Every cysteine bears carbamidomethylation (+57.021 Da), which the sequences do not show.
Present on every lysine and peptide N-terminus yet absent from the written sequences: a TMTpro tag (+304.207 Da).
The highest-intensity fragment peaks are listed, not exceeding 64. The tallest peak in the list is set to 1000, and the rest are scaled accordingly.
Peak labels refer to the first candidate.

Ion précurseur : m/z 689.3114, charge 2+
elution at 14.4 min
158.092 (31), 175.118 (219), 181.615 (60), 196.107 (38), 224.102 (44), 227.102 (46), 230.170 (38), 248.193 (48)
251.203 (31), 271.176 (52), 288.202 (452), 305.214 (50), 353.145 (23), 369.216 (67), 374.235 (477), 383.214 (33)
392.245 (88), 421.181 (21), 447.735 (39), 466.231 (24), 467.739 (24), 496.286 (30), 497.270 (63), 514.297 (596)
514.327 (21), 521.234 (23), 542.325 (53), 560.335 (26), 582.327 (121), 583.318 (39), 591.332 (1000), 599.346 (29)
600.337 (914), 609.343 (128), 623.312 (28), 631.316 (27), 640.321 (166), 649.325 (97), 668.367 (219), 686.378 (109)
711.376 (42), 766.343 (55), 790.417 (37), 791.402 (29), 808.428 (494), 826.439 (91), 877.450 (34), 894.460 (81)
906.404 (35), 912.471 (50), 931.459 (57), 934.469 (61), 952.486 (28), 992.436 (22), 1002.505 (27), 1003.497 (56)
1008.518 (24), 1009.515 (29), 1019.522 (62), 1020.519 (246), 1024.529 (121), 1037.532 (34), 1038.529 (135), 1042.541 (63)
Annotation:
158.09  y1-NH3
175.12  y1
271.18  y2-NH3
288.20  y2
305.21  intact tag
496.29  y4-H2O
497.27  y4-NH3
514.30  y4
542.33  b3-H3PO4
583.32  y5-H3PO4
599.35  b4-H3PO4
640.32  precursor-H3PO4^2
711.38  y7-H3PO4
766.34  b5-H3PO4
808.43  y8-H3PO4
906.40  y8
992.44  b7-H3PO4
Best candidate: S[Phospho]PAGS[Phospho]PELR
Estimated confidence: 99%
PTMs: phosphorylation on S1 and phosphorylation on S5
Precursor mass error: +1.4 ppm
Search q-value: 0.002
Protein: Chromosome alignment-maintaining phosphoprotein 1 (CHAMP1, Q96JM3)
Residues: 432-440
Protein's organism: Homo sapiens
Residues the ladder does not order: P2-S5, P6-E7

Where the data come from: The origin of the sample is Homo sapiens. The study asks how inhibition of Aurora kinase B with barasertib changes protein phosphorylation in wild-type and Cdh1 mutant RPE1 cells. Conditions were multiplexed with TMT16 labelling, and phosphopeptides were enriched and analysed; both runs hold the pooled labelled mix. Urea lysis, reduction/alkylation, LysC/trypsin digestion, TMT16 labelling, pooling, Fe-NTA phosphopeptide enrichment, StageTip desalting; hrMS2 on Orbitrap Eclipse (flow-through fractionated by basic reverse phase for RTS-SPS-MS3). Experimental condition: strain: RPE1; material: cells; tmt mix: wild type and Cdh1 mutant, barasertib and untreated. Proteins were proteolysed with trypsin. Mass spectrometer Orbitrap Eclipse, fragmentation HCD.